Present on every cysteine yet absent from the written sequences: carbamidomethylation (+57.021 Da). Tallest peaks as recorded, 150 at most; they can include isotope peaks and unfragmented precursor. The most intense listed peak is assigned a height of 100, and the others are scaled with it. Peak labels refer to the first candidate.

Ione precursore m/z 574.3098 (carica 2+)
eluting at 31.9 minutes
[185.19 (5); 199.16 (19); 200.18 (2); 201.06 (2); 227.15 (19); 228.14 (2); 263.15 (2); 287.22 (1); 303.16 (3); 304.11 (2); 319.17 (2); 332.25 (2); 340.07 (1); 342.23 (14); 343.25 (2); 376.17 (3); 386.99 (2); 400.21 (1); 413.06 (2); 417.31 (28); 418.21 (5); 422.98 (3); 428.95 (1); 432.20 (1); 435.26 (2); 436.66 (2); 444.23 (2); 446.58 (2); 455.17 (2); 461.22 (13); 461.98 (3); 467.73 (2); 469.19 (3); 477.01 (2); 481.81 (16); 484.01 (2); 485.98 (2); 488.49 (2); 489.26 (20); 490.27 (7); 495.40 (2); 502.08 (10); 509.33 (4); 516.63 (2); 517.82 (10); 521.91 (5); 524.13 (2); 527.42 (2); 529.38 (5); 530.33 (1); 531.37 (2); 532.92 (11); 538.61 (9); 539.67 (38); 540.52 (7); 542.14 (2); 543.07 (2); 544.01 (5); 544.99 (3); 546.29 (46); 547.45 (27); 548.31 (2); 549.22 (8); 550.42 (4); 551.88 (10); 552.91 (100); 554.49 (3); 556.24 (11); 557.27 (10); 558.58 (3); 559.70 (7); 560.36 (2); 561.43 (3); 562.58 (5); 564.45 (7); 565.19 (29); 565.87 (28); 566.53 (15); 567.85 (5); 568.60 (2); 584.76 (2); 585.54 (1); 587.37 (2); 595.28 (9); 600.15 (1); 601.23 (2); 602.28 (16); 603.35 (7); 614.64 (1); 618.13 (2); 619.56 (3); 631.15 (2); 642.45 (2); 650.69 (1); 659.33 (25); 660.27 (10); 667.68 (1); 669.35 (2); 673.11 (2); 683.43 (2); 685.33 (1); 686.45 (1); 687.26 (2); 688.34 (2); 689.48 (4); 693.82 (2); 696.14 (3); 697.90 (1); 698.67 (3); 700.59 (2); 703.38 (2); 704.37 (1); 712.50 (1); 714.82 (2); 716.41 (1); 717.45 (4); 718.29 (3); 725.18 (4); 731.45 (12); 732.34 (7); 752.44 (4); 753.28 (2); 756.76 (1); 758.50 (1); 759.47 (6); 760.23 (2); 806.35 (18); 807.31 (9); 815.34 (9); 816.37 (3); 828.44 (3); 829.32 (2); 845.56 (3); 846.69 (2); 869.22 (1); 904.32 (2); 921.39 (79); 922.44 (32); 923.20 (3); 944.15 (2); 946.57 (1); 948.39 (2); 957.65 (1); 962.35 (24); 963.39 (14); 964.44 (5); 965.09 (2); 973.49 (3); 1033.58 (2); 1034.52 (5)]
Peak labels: 303.16 -> y(2), 417.31 -> y(3), 546.29 -> y(4), 659.33 -> y(5), 806.35 -> y(6), 921.39 -> y(7), 1034.52 -> y(8), 517.82 -> y(8)(2+), 227.15 -> b(2), 342.23 -> b(3), 489.26 -> b(4), 602.28 -> b(5), 731.45 -> b(6), 845.56 -> b(7), 973.49 -> b(8), 828.44 -> b(7)-NH3, 199.16 -> a(2), 703.38 -> a(6), 461.22 -> y(7)(2+) or a(4), 565.19 -> parent-H2O(2+), 418.21 -> y(3) M+1, 490.27 -> b(4) M+1, 603.35 -> b(5) M+1, 660.27 -> y(5) M+1, 732.34 -> b(6) M+1, 807.31 -> y(6) M+1, 829.32 -> b(7)-NH3 M+1, 922.44 -> y(7) M+1
Interpretation: LLDFLENQR, confident
Elemental formula: C51H82N14O16; Calculated mass: 1146.6033 Da; Backbone bonds with an ion: 8 of 8; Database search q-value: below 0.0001; Precursor neutral mass: 1146.605 Da

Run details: Sample origin: Eubacterium limosum. Conditions of this sample: strain: ATCC 8486; genome: CP019962.1; material: cells; treatment: gamma-butyrobetaine as growth substrate; dose: 50 mM; medium: defined anaerobic low salt medium. enzyme=trypsin. The instrument used was Orbitrap Fusion. Fragment tolerance: 0.5 m/z.